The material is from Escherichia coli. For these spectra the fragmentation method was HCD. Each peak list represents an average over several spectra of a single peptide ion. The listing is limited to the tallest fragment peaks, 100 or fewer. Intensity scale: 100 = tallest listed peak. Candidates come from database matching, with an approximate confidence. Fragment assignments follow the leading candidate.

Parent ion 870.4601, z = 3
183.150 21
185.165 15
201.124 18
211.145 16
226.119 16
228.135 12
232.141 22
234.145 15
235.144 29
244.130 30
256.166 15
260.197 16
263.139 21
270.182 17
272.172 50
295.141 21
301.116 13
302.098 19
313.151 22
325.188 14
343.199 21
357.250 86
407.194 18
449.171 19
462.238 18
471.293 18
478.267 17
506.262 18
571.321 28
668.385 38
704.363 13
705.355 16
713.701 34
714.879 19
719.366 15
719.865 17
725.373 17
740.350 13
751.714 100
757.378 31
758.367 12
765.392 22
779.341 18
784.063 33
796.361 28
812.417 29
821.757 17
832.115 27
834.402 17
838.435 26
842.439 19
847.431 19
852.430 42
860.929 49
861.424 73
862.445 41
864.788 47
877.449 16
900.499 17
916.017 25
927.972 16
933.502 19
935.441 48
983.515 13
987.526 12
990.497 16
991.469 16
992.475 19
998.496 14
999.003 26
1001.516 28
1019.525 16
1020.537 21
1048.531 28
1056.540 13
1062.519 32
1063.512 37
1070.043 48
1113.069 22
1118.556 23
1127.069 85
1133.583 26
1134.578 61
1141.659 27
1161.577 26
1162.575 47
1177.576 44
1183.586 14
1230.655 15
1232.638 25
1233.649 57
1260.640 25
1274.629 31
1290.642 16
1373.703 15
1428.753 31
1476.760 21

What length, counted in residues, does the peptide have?
21 residues.

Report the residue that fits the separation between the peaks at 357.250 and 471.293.
The two peaks differ by 114.043; this matches asparagine (N), residue mass 114.043.

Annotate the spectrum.
226.119 [b2-H2O] | 244.130 [b2] | 260.197 [y2] | 325.188 [int. NPL] | 357.250 [y3] | 471.293 [y4] | 668.385 [y11²⁺] | 765.392 [b12²⁺] | 779.341 [b6] | 832.115 [y20³⁺] | 864.788 [prec-NH3³⁺] | 916.017 [y15²⁺] | 927.972 [b15²⁺] | 935.441 [b7] | 1001.516 [b16²⁺] | 1070.043 [b17²⁺] | 1118.556 [b18-NH3²⁺] | 1127.069 [b18²⁺] | 1274.629 [b10] | 1373.703 [b11]

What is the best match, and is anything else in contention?
DKFIC(+57.02)DRPLEVRPVEFHNPLK (prob. 99%)